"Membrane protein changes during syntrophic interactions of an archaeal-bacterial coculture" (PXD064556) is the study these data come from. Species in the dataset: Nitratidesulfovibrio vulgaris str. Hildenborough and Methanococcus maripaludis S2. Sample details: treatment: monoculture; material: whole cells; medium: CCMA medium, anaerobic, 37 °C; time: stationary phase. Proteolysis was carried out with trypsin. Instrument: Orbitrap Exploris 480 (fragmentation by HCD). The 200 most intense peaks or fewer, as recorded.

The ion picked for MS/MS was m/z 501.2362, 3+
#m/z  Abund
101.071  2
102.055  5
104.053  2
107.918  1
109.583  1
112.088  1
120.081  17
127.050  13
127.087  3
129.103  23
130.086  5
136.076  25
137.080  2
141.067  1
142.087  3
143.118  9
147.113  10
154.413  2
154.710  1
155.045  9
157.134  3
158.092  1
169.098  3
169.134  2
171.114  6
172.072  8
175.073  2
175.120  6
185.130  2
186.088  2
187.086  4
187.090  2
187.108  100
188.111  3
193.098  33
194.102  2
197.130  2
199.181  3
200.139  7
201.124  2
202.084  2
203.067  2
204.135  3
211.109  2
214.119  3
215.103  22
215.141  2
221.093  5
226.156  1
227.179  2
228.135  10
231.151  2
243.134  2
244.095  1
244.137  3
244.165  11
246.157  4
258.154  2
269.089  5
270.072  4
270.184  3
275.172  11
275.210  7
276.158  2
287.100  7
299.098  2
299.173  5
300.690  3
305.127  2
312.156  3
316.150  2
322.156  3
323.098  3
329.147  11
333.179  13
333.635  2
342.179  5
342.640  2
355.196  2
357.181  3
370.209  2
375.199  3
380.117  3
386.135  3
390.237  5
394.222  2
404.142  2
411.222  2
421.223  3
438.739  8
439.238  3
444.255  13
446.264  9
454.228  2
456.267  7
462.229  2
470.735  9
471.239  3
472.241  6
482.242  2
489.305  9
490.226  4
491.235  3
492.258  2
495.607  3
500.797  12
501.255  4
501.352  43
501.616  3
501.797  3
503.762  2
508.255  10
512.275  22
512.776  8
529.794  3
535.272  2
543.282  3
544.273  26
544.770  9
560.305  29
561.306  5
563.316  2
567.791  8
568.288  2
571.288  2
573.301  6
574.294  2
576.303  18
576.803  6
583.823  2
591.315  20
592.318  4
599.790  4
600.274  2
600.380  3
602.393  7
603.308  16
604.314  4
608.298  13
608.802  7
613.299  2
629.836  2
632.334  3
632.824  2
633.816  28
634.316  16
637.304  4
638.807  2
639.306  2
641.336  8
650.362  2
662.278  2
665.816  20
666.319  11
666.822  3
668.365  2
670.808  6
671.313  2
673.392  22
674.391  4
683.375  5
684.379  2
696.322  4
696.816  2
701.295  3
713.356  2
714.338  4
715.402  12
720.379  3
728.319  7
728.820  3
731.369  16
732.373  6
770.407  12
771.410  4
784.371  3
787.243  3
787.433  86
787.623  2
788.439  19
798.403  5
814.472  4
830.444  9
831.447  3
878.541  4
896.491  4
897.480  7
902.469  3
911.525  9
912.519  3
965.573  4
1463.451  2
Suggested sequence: GNDQFRFESVM[Oxidation]R
How sure: almost certain, 99%
Mods: oxidation on M11; Calculated monoisotopic mass: 1500.6780 Da; Precursor mass error: +5.9 ppm; Explained intensity: 25%; Bond coverage: 10 of 11; Source protein: Argininosuccinate synthase (argG, P61527); Protein positions: 122-133; Species: Methanococcus maripaludis; Residues whose order the peaks leave open: G1-N2
Matched peaks: y1 +R (175.120), y2 +M[Oxidation] (322.156), y3 +V (421.223), y4 +S (508.255), y5 +E (637.304), y6 +F (784.371), y7^2 +R (470.735), y8^2 +F (544.273), y9^2 +Q (608.298), y10^2 +D (665.816), b2 +GN (172.072), b3 +D (287.100), y1-17 (158.092), y2-17 (305.127), y4-64 (444.255), y5-64 (573.301), y7-64^2 (438.739), y7-17^2 (462.229), y8-64^2 (512.275), y8-18^2 (535.272), y9-64^2 (576.303), y9-17^2 (599.790), y10-64^2 (633.816), y11-17^2 (714.338), b2-17 (155.045), b3-18 (269.089), b3-17 (270.072), b6-17 (701.295), imm. Q (101.071), imm. E (102.055), imm. M (104.053), imm. R-17 (112.088), imm. F (120.081), y7-64^2 M+1 (439.238), y7^2 M+1 (471.239), y8-64^2 M+1 (512.776), y8^2 M+1 (544.770), y9-64^2 M+1 (576.803), y9^2 M+1 (608.802), y10-64^2 M+1 (634.316), y10^2 M+1 (666.319), y10^2 M+2 (666.822)
Looks chimeric with: DVNINIGEK (2+, m/z 501.27): y1 (147.113), b2 (215.103), y2 (276.158), b3 (329.147), y3 (333.179), y4 (446.264), y5 (560.305), y6 (673.392), y7 (787.433)